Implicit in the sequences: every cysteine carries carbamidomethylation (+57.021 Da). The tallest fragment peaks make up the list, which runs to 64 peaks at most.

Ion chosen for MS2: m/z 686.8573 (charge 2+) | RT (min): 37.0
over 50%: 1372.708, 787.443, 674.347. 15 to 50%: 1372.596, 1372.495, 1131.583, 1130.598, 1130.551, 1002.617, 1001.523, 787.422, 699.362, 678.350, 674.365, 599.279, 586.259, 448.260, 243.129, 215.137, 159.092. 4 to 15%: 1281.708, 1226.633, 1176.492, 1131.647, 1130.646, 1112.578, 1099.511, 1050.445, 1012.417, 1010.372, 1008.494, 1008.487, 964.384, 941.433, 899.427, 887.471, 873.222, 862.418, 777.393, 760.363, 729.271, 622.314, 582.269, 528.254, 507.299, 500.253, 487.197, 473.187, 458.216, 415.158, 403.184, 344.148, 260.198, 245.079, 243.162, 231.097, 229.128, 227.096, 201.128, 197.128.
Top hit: LEEDVLPEMGIK
Certainty: firm
Elemental formula: C60H101N13O21S
Calculated mass: 1371.6956 Da
Error: +3.3 ppm
Intensity explained: 46%
Backbone bonds with an ion: 7 of 11
Protein: Serine protease inhibitor A3K (Serpina3k, P07759)
Protein's organism: Mus musculus
Matched peaks: 260.198 [y2 +IK], 448.260 [y4 +MG], 674.347 [y6 +PE], 787.443 [y7 +L], 1001.523 [y9 +DV], 1130.598 [y10 +E], 243.129 [b2 +LE], 487.197 [b4 +ED], 699.362 [b6 +VL], 1112.578 [y10-H2O], 215.137 [a2], 678.350 [parent-NH3(2+)], 1372.708 [parent], 344.148 [internal-EDV], 473.187 [internal-EEDV]

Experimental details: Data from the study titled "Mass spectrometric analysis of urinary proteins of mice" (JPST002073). The sample is from Mus musculus. Experimental condition: material: urine. The digesting enzyme was trypsin. What were the spectra measured on? TripleTOF 5600.